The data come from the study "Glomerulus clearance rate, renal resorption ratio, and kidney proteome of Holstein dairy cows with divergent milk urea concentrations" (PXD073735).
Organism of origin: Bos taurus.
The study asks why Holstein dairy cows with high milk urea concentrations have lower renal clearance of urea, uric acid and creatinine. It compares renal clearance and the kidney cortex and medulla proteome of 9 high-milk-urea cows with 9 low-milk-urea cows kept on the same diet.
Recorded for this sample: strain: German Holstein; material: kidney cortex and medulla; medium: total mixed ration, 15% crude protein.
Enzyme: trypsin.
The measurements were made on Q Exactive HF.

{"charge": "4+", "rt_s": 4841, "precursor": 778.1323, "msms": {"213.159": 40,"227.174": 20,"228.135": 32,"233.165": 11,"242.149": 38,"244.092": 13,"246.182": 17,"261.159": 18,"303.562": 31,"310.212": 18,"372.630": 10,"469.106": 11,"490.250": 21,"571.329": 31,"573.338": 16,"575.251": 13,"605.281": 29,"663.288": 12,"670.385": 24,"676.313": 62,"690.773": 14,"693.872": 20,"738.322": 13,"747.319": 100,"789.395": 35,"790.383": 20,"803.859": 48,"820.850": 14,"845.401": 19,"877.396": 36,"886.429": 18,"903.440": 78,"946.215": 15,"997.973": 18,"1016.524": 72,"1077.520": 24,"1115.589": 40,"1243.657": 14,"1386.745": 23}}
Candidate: INEM[+15.9949]APHQPDSQEIFLQVLNLADDEVK, probability 99%
Mods: oxidation on M4
Precursor error: -2.3 ppm
Backbone bonds with an ion: 14 of 26
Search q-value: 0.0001
Source protein: Solute carrier family 15 member 2 (SLC15A2, A0AAA9RUG7)
Residues: 401-427
Stretches of unproven order: I1-N2, E3-A5, P6-E13, D24-E25, V26-K27
Explained peaks:
213.159 → int(VL)
228.135 → b2
233.165 → int(IF-CO)
242.149 → int(LQ)
244.092 → int(NE)
246.182 → y2
261.159 → int(IF)
490.250 → y4
575.251 → b5
605.281 → y5
676.313 → y6
738.322 → b13-H2O²⁺
747.319 → b13²⁺
789.395 → y7
803.859 → b14²⁺
877.396 → b15²⁺
903.440 → y8
997.973 → b17²⁺
1016.524 → y9
1115.589 → y10
1243.657 → y11